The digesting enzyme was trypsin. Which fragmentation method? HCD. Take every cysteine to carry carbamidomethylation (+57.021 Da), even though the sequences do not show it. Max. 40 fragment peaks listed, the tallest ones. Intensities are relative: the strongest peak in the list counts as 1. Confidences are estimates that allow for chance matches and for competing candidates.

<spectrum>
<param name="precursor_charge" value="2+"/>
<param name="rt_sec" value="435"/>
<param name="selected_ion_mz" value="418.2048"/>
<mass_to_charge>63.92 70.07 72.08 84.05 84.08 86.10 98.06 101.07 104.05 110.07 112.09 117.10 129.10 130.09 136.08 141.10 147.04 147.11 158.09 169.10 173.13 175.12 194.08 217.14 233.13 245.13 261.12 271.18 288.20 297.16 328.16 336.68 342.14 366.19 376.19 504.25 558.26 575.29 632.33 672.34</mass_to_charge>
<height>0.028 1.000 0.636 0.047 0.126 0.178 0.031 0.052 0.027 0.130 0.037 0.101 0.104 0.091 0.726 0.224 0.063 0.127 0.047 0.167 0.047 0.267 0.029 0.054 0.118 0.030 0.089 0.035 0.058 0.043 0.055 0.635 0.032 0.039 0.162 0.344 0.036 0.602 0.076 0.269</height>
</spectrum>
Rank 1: YPAQSNR
Est. probability: 0.90
Mods: none
Molecular formula: C35H54N12O12
Precursor error: -4.0 ppm
Cleavages seen: 5 of 6
Explained peaks:
y1 175.12
y3 376.19
y4 504.25
y5 575.29
y6 672.34
y6^2 336.68
b2 261.12
y1-NH3 158.09
y5-NH3 558.26
y6-NH3^2 328.16
a2 233.13
internal PA-CO 141.10
internal PA 169.10
internal PAQ 297.16
immonium P 70.07
immonium Q-NH3 84.05
immonium Q 101.07
immonium R-NH3 112.09
immonium Y 136.08